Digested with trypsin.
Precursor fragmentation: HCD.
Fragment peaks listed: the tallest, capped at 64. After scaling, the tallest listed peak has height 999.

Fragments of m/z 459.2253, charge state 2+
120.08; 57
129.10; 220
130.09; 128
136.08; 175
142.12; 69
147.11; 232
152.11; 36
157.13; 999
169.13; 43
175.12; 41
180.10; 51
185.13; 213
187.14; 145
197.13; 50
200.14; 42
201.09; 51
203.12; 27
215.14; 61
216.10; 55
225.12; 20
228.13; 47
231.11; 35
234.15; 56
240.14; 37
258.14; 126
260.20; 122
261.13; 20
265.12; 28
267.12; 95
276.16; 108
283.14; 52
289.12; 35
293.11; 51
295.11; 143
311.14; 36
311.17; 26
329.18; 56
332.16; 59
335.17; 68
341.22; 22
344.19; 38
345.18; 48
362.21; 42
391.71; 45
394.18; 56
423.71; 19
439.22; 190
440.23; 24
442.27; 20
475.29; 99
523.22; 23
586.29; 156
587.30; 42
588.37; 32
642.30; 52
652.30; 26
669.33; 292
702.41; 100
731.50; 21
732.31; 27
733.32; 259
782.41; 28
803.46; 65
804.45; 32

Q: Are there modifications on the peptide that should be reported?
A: Yes, namely oxidation on M3.

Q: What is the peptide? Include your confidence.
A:
  AIM[+15.9949]FYEK (0.99)

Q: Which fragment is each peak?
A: Imm-F at 120.08; y1-H2O at 129.10; y1-NH3 at 130.09; Imm-Y at 136.08; y1 at 147.11; a2 at 157.13; b2 at 185.13; y2-H2O at 258.14; int(IM[+15.9949]) at 261.13; int(YE-CO) at 265.12; int(M[+15.9949]F-CO) at 267.12; y2 at 276.16; int(YE) at 293.11; int(M[+15.9949]F) at 295.11; b3 at 332.16; y6-CH4SO(2+) at 391.71; y6(2+) at 423.71; y3 at 439.22; y4 at 586.29; b5 at 642.30; y5-CH4SO at 669.33; y5 at 733.32; y6-CH4SO at 782.41
Likely also present: LTNILQSK, 2+, precursor 458.78. Ions: b2 at 215.14; y2 at 234.15; b3 at 329.18; y3 at 362.21; b4 at 442.27; y4 at 475.29; y5 at 588.37; y6 at 702.41; y7 at 803.46